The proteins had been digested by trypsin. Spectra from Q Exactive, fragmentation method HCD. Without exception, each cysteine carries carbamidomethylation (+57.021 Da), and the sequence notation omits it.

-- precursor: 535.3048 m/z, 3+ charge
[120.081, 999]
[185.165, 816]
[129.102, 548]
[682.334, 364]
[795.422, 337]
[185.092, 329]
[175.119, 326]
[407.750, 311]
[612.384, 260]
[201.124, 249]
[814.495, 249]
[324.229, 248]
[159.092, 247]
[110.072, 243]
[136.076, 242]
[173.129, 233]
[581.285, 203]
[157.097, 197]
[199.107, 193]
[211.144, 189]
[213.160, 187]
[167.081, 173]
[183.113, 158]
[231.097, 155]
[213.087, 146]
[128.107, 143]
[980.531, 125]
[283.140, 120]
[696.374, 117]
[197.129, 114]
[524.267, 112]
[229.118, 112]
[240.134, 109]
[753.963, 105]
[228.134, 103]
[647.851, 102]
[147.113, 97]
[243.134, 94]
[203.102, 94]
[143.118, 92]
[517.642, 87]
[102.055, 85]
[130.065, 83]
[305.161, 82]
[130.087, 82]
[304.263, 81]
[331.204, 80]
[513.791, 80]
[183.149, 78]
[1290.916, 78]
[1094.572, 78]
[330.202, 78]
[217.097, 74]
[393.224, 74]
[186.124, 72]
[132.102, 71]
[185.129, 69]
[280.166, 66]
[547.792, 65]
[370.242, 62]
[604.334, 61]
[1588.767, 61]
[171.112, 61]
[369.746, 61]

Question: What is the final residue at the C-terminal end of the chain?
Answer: Residue: arginine (R).

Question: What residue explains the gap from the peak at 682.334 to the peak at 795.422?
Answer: Gap of 113.088 observed, consistent with residue mass 113.084 for leucine or isoleucine (L/I).

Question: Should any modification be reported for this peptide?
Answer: Modifications to report: none.

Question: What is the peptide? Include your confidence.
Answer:
* VIPSLNGKLTGMAFR: 99%

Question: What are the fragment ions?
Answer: 120.081 is imm(F) | 185.165 is a_2 | 682.334 is y_6 | 795.422 is y_7 | 175.119 is y_1 | 581.285 is y_5 | 213.160 is b_2 | 980.531 is y_9 | 696.374 is y_13²⁺ | 524.267 is y_4 | 647.851 is y_12²⁺ | 305.161 is y_2-NH3 | 1094.572 is y_10 | 393.224 is y_3 | 547.792 is y_10²⁺ | 604.334 is y_11²⁺

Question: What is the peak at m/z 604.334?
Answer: m/z 604.334: y_11²⁺, the last 11 residues (LNGKLTGMAFR), charge 2+.

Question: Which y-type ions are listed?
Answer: y1, y3, y4, y5, y6, y7, y9, y10, y11, y12 and y13.